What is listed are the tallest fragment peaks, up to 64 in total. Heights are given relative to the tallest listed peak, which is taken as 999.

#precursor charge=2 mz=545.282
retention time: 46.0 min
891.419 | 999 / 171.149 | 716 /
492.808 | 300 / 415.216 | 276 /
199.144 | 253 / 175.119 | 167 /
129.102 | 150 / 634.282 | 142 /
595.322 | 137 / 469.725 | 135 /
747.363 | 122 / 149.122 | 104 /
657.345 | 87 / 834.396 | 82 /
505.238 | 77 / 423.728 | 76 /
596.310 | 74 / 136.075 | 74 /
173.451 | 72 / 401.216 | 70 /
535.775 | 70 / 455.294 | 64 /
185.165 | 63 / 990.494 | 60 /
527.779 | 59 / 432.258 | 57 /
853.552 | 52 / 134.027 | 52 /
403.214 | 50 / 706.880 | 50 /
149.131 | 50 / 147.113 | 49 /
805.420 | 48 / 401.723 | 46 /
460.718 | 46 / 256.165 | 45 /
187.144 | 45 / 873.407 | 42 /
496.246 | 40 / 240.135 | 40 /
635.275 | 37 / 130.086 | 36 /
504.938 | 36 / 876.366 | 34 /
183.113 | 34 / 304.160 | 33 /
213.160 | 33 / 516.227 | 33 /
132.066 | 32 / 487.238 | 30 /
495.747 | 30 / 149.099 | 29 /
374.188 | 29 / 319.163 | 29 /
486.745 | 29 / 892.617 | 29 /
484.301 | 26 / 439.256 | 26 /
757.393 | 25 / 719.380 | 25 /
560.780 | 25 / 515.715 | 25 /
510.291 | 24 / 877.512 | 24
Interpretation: VVGSLENTDR
Confidence in the match: 0.99
Mods: none; Matched intensity: 48%; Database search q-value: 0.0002; From protein: DegT/DnrJ/EryC1/StrS aminotransferase family protein (CLOSTASPAR_05571, C0D8H3); Residues: 409-418
Peak identities:
891.419 | 999 y8 / 171.149 | 716 a2 /
492.808 | 300 ? / 415.216 | 276 ? /
199.144 | 253 b2 / 175.119 | 167 y1 /
129.102 | 150 ? / 634.282 | 142 y5 /
595.322 | 137 ? / 469.725 | 135 ? /
747.363 | 122 y6 / 149.122 | 104 ? /
657.345 | 87 ? / 834.396 | 82 y7 /
505.238 | 77 y4 / 423.728 | 76 ? /
596.310 | 74 ? / 136.075 | 74 ? /
173.451 | 72 ? / 401.216 | 70 ? /
535.775 | 70 ? / 455.294 | 64 ? /
185.165 | 63 ? / 990.494 | 60 y9 /
527.779 | 59 ? / 432.258 | 57 ? /
853.552 | 52 ? / 134.027 | 52 ? /
403.214 | 50 ? / 706.880 | 50 ? /
149.131 | 50 ? / 147.113 | 49 ? /
805.420 | 48 ? / 401.723 | 46 ? /
460.718 | 46 ? / 256.165 | 45 b3 /
187.144 | 45 ? / 873.407 | 42 y8-H2O /
496.246 | 40 ? / 240.135 | 40 ? /
635.275 | 37 ? / 130.086 | 36 ? /
504.938 | 36 ? / 876.366 | 34 ? /
183.113 | 34 ? / 304.160 | 33 ? /
213.160 | 33 ? / 516.227 | 33 ? /
132.066 | 32 ? / 487.238 | 30 y9-NH3++ /
495.747 | 30 y9++ / 149.099 | 29 ? /
374.188 | 29 y6++ / 319.163 | 29 ? /
486.745 | 29 y9-H2O++ / 892.617 | 29 ? /
484.301 | 26 ? / 439.256 | 26 ? /
757.393 | 25 ? / 719.380 | 25 ? /
560.780 | 25 ? / 515.715 | 25 ? /
510.291 | 24 ? / 877.512 | 24 ?

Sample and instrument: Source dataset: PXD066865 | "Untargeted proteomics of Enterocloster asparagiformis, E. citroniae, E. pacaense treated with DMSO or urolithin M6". Recorded for this sample: material: cell lysate; treatment: vehicle (DMSO); time: 4 h. Digestion: trypsin. Mass spectrometer: Orbitrap Fusion.